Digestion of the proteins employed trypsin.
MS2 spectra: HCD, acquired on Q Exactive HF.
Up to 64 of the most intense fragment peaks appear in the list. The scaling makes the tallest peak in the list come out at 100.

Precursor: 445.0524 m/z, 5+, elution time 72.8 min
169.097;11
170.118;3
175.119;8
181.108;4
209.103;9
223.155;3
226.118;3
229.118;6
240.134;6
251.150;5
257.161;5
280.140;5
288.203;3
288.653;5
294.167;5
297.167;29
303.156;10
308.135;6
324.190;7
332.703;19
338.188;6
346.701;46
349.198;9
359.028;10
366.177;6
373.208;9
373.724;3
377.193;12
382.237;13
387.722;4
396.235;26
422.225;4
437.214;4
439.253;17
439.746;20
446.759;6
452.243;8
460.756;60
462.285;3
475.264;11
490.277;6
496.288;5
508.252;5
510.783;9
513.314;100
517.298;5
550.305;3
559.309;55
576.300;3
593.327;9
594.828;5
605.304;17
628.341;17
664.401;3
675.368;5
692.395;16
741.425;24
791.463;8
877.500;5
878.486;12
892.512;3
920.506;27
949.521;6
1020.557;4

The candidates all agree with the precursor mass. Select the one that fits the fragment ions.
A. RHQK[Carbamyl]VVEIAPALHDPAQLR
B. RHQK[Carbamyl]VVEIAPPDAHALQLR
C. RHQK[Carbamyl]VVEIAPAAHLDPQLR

C
The counts of b and y ions that match are 20 for A, 18 for B and 26 for C.

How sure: 90%
Explained peaks: 169.10: internal AP, 175.12: y1, 181.11: internal AH-CO, 209.10: internal AH, 223.16: internal HL-CO, 226.12: internal PQ, 229.12: internal VE, 240.13: internal APA, 251.15: internal HL, 257.16: y4++, 280.14: internal AAH, 288.20: y2, 288.65: b4-NH3++, 294.17: b2, 297.17: b4++, 338.19: b5-NH3++, 346.70: b5++, 366.18: internal HLD, 373.21: y10+++, 377.19: internal PAAH, 387.72: b6-NH3++, 396.24: b6++, 422.23: b3, 437.21: internal AHLD, 439.75: y7++, 452.24: b7-NH3++, 460.76: b7++, 475.26: y8++, 490.28: internal PAAHL, 496.29: y4-NH3, 510.78: y9++, 513.31: y4, 517.30: b8++, 550.31: y10-H2O++, 559.31: y10++, 576.30: b4-NH3, 593.33: b4, 594.83: y11++, 605.30: internal PAAHLD, 628.34: y5, 664.40: a5, 675.37: b5-NH3, 692.40: b5, 741.43: y6, 791.46: b6, 878.49: y7, 892.51: a7, 920.51: b7, 949.52: y8, 1020.56: y9